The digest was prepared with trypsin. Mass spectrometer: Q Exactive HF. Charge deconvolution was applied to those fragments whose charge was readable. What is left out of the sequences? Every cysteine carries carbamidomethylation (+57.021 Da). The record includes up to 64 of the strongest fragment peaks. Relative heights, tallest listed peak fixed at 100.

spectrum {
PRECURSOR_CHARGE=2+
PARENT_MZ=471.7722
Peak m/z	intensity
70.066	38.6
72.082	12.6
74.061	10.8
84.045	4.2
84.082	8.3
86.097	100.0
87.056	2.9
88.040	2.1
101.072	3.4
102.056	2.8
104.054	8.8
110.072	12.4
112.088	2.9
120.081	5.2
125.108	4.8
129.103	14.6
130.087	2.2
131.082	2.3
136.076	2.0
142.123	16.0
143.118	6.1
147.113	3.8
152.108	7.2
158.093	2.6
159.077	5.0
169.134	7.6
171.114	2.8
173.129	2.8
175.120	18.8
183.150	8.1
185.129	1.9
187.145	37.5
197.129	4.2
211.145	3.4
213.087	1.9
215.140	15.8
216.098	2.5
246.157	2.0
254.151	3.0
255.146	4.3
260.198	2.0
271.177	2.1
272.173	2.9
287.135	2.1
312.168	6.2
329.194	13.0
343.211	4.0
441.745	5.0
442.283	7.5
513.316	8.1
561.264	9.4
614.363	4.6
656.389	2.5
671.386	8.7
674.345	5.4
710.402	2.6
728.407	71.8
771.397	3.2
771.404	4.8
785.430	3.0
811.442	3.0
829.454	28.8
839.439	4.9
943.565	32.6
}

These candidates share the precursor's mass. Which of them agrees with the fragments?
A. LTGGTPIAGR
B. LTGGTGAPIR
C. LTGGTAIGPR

Answer C: LTGGTAIGPR. Matched fragment ions of the b and y series: 7 for A, 7 for B and 10 for C.

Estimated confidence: 0.99
Peaks accounted for:
175.120	y1
272.173	y2
329.194	y3
442.283	y4
513.316	y5
614.363	y6
671.386	y7
728.407	y8
829.454	y9
215.140	b2
158.093	y1-NH3
255.146	y2-NH3
312.168	y3-NH3
710.402	y8-H2O
811.442	y9-H2O
197.129	b2-H2O
254.151	b3-H2O
187.145	a2
131.082	internal TG-CO
143.118	internal IG-CO
159.077	internal TG
171.114	internal IG
185.129	internal AI
216.098	internal TGG
287.135	internal GGTA
70.066	imm(P)
74.061	imm(T)
86.097	imm(L/I)
112.088	imm(R-NH3)